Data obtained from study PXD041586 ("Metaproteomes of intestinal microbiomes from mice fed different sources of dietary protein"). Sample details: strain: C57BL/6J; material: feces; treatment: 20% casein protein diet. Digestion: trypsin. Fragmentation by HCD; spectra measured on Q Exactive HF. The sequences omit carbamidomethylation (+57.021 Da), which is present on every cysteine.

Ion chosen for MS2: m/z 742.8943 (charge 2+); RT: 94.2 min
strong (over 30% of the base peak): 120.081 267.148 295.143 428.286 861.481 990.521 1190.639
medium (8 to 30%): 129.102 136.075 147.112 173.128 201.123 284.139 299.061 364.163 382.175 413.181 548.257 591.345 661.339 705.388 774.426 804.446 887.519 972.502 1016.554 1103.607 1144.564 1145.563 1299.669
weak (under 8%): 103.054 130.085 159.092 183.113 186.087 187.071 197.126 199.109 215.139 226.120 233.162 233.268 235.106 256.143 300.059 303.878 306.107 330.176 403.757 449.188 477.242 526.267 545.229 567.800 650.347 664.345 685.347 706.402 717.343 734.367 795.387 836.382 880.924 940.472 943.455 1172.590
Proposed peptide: FFSLEGVNYPALK 0.99
Mass error: +2.0 ppm | Share of listed intensity explained: 65% | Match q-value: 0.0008 | Protein: Cadherin-related family member 5 (Cdhr5, Q8VHF2) | Protein positions: 177-189 | Observed mass: 1483.774 Da | Residues whose order the peaks leave open: G6-V7, P10-L12
Fragment annotation:
ion	m/z
y1	147.112
y4	428.286
y5	591.345
y6	705.388
y8	861.481
y9	990.521
y10	1103.607
y11	1190.639
b2	295.143
b3	382.175
y1-H2O	129.102
y1-NH3	130.085
b3-H2O	364.163
a2	267.148
int SL-CO	173.128
int SL-H2O	183.113
int EG	187.071
int SL	201.123
int FS	235.106
immonium F	120.081
immonium Y	136.075